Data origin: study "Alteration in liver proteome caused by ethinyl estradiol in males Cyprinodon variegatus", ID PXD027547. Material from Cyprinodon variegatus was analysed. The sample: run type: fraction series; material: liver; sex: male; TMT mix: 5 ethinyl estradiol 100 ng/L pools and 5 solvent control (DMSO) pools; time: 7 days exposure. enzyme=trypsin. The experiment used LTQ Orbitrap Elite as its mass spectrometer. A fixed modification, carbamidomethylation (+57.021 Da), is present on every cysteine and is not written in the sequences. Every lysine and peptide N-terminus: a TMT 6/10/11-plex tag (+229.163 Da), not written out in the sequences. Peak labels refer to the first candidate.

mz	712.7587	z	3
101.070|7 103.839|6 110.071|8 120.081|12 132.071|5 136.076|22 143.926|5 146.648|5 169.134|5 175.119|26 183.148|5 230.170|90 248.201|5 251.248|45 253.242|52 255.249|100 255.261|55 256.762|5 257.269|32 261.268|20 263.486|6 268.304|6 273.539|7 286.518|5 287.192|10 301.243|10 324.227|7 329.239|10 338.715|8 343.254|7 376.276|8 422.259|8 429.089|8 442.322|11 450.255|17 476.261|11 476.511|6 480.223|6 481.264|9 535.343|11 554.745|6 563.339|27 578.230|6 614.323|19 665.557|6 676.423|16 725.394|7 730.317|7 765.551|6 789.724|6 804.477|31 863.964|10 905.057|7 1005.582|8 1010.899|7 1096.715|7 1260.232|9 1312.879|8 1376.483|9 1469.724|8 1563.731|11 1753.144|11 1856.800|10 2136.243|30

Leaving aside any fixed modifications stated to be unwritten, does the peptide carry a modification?
Nope.

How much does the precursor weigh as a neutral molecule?
From (m/z − 1.00728) × 3 we get 2135.254 Da.

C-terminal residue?
R = arginine.

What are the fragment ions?
ion	m/z
y1	175.119
y5	614.323
b1	287.192
b2	450.255
b3	563.339
b4	676.423
b5	804.477
a2	422.259
a3	535.343
immonium Q	101.070
immonium F	120.081
immonium Y	136.076
intact tag	230.170

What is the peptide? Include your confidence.
GYLLQIFTKPVQDR
Match confidence: high, 99%